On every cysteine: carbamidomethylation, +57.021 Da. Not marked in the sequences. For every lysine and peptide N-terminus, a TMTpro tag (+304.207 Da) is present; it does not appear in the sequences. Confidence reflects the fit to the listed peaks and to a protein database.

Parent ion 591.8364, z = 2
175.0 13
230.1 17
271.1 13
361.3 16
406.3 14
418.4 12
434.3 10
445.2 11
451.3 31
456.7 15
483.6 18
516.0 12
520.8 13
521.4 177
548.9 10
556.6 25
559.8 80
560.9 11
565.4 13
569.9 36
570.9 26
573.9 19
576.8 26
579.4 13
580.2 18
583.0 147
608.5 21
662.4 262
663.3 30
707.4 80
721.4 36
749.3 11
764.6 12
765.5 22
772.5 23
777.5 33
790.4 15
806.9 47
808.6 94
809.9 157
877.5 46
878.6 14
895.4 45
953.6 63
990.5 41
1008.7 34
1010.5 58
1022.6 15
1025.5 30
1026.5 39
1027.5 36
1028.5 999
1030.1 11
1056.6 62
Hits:
1. TDSLSSLR, probability 99%
Formula: C43[13C]7H88N12[15N]2O18; Monoisotopic mass: 1181.6577 Da; Share of listed intensity explained: 31%; Bonds covered: 7 of 7; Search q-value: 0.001; Precursor neutral mass: 1181.658 Da
Assignments: b2 = 521.4, parent-H2O²⁺ = 583.0, b3 = 608.5, y6 = 662.4, y6 13C = 663.3, b4 = 721.4, y7 = 777.5, b5 = 808.6, b6-H2O = 877.5, b6-H2O 13C = 878.6, b6 = 895.4, b7-H2O = 990.5, b7 = 1008.7

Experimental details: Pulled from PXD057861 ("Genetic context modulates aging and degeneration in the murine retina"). Organism of origin: Mus musculus. Sample details: material: retina; mixed conditions: nine mouse strains at 4, 12 and 18 months, both sexes, plus pooled carrier channel. Cleaved with trypsin. Setup: Orbitrap Eclipse, CID. Low-resolution MS/MS; allow 0.5 m/z on fragment masses.